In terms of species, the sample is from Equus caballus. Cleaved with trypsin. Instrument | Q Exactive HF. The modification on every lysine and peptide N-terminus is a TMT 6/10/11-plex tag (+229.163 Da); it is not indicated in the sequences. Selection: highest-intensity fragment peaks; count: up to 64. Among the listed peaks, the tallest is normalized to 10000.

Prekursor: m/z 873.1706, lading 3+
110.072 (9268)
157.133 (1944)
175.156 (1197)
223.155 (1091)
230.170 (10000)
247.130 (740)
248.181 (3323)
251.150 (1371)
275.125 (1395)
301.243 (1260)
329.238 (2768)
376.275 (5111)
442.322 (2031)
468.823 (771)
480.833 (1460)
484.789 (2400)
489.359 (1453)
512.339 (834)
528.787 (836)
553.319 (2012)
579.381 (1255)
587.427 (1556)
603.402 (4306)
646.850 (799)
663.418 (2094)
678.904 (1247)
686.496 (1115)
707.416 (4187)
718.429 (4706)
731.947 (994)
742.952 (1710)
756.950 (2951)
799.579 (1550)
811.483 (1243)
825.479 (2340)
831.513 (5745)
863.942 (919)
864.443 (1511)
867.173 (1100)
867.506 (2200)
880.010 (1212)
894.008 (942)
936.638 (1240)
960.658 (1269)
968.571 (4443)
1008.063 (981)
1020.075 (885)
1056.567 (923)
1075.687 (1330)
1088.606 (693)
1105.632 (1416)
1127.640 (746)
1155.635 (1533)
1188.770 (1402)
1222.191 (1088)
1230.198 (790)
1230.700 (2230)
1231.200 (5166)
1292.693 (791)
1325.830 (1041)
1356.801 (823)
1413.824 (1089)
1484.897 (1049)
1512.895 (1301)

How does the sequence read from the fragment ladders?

The precursor ion (m/z 873.1706, charge 3+) has a neutral mass of 2616.490 Da.

Reading from the C-terminal end, the y series starts at water plus a proton (19.018):
y1 376.275: +357.257 = K(+229.16)
y2 489.359: +113.084 = L/I
y3 603.402: +114.043 = N
y4 718.429: +115.027 = D
y5 831.513: +113.084 = L/I
y6 968.571: +137.058 = H
y7 1105.632: +137.061 = H
Last y ion to MH+: 1511.87 = unidentified residues

b ladder (N-terminus first), start = proton (1.007):
b1 587.427: +586.420 = K(+229.16) with the terminal +229.16
b2 686.496: +99.069 = V
b3 799.579: +113.083 = L/I
b4 936.638: +137.059 = H
b? 1356.801: +420.163 = unidentified residues
b? 1413.824: +57.023 = G
b? 1512.895: +99.071 = V

Sequence with mass gaps: KVLH[420.163]GVHHLDNLK. Any L could be I.

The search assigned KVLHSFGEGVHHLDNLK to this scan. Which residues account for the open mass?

420.163 = SFGE (calculated 420.164)
Whole peptide: calculated 2616.511 Da, measured 2616.490.

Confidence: 99%
Labelled peaks: [(376.275, "y1"), (489.359, "y2"), (603.402, "y3"), (718.429, "y4"), (831.513, "y5"), (968.571, "y6"), (484.789, "y6++"), (1105.632, "y7"), (553.319, "y7++"), (587.427, "b1"), (686.496, "b2"), (799.579, "b3"), (936.638, "b4"), (468.823, "b4++"), (512.339, "b5++"), (1356.801, "b8"), (678.904, "b8++"), (1413.824, "b9"), (707.416, "b9++"), (1512.895, "b10"), (756.950, "b10++"), (825.479, "b11++"), (894.008, "b12++"), (1008.063, "b14++"), (1088.606, "y7-NH3"), (1056.567, "b15-NH3++"), (1484.897, "a10"), (867.173, "precursor-H2O+++"), (867.506, "precursor-NH3+++"), (223.155, "internal LH-CO"), (247.130, "internal HH-CO"), (251.150, "internal LH"), (275.125, "internal HH"), (110.072, "imm. H"), (230.170, "whole tag")]